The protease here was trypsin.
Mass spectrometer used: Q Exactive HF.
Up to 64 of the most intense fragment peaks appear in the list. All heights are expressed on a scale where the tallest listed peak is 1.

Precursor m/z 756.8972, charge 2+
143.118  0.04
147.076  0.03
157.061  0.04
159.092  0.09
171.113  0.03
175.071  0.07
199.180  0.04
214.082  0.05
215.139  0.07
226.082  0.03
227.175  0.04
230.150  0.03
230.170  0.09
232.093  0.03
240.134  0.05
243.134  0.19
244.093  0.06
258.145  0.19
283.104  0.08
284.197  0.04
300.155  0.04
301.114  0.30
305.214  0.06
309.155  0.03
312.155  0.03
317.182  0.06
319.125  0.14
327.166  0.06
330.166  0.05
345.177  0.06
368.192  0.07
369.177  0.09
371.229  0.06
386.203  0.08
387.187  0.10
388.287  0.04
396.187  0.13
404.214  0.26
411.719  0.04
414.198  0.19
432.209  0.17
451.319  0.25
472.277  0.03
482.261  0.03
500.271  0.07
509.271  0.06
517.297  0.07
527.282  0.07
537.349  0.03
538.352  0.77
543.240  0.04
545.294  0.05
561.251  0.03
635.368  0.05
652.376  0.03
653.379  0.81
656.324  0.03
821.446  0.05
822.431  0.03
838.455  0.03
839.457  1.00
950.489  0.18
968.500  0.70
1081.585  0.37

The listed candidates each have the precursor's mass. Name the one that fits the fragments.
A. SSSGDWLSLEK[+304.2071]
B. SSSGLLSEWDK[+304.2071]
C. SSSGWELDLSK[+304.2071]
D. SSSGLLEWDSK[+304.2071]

Option D, SSSGLLEWDSK[+304.2071].

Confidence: 99%
Ions assigned: int(GL-CO) = 143.118, a2 = 147.076, b2-H2O = 157.061, Imm-W = 159.092, int(GL) = 171.113, b2 = 175.071, int(LL-CO) = 199.180, int(SSG-H2O) = 214.082, int(LE-CO) = 215.139, int(LL) = 227.175, int(SSG) = 232.093, int(SGL-H2O) = 240.134, int(LE) = 243.134, b3-H2O = 244.093, int(SGL) = 258.145, int(GLL) = 284.197, b4-H2O = 301.114, tag ion = 305.214, b4 = 319.125, int(SSGL) = 345.177, int(SGLL) = 371.229, a5 = 404.214, b5-H2O = 414.198, b5 = 432.209, y1 = 451.319, a6 = 517.297, b6-H2O = 527.282, y2 = 538.352, b6 = 545.294, y3-H2O = 635.368, y3 = 653.379, b7-H2O = 656.324, y4-H2O = 821.446, y4-NH3 = 822.431, y4 = 839.457, y5-H2O = 950.489, y5 = 968.500, y6 = 1081.585